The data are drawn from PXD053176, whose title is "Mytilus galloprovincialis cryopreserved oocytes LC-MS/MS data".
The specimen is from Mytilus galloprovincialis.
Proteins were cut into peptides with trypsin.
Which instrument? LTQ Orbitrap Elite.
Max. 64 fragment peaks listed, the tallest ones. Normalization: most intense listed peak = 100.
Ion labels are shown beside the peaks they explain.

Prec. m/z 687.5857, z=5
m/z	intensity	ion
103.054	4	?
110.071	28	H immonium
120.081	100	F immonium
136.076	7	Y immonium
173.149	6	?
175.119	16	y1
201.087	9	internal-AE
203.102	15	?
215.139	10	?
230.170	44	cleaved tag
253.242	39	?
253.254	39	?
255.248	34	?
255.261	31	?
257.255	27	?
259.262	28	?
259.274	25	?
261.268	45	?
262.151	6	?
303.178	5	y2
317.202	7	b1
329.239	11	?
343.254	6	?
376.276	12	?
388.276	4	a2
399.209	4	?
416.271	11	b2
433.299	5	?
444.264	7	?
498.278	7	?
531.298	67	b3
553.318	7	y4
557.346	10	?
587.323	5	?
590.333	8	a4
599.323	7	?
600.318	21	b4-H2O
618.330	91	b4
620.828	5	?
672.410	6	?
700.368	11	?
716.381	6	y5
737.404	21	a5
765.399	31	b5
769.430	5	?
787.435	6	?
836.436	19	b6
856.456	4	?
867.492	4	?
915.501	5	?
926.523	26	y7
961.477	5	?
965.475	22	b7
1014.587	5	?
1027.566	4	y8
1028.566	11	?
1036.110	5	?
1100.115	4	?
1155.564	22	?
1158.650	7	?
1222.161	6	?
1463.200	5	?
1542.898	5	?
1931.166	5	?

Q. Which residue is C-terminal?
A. Arginine [R].

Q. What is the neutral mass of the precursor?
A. With 1.00728 as the proton mass, (m/z − 1.00728) × 5 = 3432.892 Da.

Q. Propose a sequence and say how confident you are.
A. [+229.1629]-SVDSFAEIEEQEK[+229.1629]VK[+229.1629]TPLYHIQR (99%)

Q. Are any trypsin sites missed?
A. 2, located after K13 and K15.

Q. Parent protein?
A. ZP domain-containing protein (MGAL_10B092355A, A0A8B6GHH0), residues 300 to 322.